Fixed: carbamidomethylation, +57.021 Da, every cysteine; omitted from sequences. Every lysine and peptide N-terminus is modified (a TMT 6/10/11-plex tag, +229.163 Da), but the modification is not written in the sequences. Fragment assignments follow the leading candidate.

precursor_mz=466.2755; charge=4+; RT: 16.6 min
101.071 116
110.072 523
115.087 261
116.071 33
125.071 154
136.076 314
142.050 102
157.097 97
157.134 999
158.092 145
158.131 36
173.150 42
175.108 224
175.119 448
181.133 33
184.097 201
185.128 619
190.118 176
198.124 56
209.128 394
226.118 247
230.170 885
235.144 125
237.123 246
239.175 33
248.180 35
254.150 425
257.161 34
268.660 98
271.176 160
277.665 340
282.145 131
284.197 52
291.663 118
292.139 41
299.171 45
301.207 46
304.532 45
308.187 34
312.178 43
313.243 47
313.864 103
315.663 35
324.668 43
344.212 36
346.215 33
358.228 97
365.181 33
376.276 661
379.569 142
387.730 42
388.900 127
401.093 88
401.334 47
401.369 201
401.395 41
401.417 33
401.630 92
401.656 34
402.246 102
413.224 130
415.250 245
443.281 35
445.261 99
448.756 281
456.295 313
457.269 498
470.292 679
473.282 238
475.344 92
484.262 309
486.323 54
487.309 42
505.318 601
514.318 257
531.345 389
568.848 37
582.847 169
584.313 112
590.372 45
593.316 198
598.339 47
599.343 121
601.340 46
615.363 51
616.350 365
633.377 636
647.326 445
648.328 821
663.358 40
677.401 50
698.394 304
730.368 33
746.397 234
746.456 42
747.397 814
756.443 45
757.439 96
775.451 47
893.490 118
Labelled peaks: 101.071 = immonium Q; 110.072 = immonium H; 158.092 = y1-NH3; 175.119 = y1; 230.170 = cleaved tag; 257.161 = y2-NH3; 291.663 = b3++; 313.864 = b4+++; 346.215 = b5+++; 358.228 = b1; 388.900 = b6+++; 402.246 = y4; 445.261 = b2; 470.292 = b4++; 473.282 = y5; 582.847 = b6++; 584.313 = y6-NH3; 601.340 = y6; 698.394 = y7
Assignment: QSHKPQPQAGAVR, probability 99%
Modifications: only the fixed ones
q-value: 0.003
Species: Rattus norvegicus

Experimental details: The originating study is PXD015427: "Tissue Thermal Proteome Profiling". Taxon: Rattus norvegicus. The protease here was trypsin. Mass spectrometer: Q Exactive. Fragmentation method: HCD.